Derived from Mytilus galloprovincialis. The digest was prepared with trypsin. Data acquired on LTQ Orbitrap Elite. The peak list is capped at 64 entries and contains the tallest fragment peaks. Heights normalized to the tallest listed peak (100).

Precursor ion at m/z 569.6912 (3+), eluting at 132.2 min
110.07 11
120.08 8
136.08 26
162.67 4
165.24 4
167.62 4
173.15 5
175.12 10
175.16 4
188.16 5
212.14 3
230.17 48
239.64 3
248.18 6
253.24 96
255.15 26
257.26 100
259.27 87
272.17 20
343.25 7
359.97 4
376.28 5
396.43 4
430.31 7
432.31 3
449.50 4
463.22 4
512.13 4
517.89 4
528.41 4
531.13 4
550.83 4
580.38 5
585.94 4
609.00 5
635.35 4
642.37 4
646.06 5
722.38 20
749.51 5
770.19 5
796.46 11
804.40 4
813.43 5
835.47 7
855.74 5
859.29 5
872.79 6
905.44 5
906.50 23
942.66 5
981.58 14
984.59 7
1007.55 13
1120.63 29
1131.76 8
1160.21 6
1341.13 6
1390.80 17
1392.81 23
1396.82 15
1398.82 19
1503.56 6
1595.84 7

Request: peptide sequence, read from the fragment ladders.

Precursor (3+) at m/z 569.6912: neutral mass 1706.052 Da.

The y-ion series, read from the C-terminus, with a start of 19.018 (water plus a proton):
y1 175.12: +156.10 = R
y2 272.17: +97.05 = P
y? 635.35: +363.18 = residues not identified by this step
y? 722.38: +87.03 = S
y? 835.47: +113.09 = L/I
y? 906.50: +71.03 = A
y? 1007.55: +101.05 = T
y? 1120.63: +113.08 = L/I
MH+ minus the last y ion: 586.43 = K(+229.16) with the terminal +229.16

What the steps support is [TMT6plex]-K[TMT6plex]LTALS[363.18]PR; they leave the rest open. Each L may be isoleucine.

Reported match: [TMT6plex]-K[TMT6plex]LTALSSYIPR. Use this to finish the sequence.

363.18 Da is SYI, whose residues add up to 363.179.
The peptide's calculated mass is 1706.050 Da.

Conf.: very strong
Assigned peaks:
- immonium Y, 136.08
- y1, 175.12
- whole tag, 230.17
- y2-17, 255.15
- y2, 272.17
- b7^2+, 580.38
- y5, 635.35
- y6, 722.38
- y7, 835.47
- y8, 906.50
- y9, 1007.55
- y10, 1120.63